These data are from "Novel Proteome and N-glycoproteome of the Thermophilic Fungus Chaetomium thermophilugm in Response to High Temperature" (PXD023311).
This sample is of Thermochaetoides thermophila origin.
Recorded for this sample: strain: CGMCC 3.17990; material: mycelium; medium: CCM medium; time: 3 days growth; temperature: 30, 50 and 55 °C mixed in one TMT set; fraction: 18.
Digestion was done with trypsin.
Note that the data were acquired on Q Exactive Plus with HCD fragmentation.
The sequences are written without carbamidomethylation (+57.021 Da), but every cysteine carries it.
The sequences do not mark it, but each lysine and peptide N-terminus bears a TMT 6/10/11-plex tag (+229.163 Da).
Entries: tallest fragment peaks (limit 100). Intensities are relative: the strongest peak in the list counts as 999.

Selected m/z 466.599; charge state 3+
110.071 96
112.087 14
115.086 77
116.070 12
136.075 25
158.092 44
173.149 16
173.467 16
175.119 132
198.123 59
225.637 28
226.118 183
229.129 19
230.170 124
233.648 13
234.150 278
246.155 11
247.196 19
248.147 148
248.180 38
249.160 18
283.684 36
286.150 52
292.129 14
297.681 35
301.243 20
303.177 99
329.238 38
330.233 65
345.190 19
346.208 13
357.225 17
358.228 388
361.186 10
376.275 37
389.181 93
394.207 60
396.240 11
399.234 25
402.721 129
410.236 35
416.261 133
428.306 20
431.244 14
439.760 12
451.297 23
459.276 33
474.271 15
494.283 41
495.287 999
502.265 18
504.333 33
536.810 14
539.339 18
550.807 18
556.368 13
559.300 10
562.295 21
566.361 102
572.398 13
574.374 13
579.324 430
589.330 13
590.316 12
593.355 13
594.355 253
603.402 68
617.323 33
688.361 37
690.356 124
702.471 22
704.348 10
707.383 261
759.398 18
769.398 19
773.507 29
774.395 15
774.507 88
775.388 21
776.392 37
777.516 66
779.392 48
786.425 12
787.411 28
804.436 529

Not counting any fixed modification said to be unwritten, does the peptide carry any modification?
No modifications to list.

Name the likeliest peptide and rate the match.
QHVPQYIGAR
Estimated probability: 99%
Runners-up: none found

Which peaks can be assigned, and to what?
175.119,y1
246.155,y2
303.177,y3
416.261,y4
579.324,y5
707.383,y6
804.436,y7
402.721,y7++
358.228,b1
495.287,b2
248.147,b2++
594.355,b3
297.681,b3++
346.208,b4++
410.236,b5++
158.092,y1-NH3
229.129,y2-NH3
286.150,y3-NH3
399.234,y4-NH3
562.295,y5-NH3
690.356,y6-NH3
787.411,y7-NH3
394.207,y7-NH3++
330.233,a1
566.361,a3
198.123,int(PQ-CO)
226.118,int(PQ)
292.129,int(QY)
389.181,int(PQY)
502.265,int(PQYI)
110.071,Imm-H
112.087,Imm-R-NH3
136.075,Imm-Y
230.170,cleaved tag

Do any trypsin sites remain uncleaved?
None.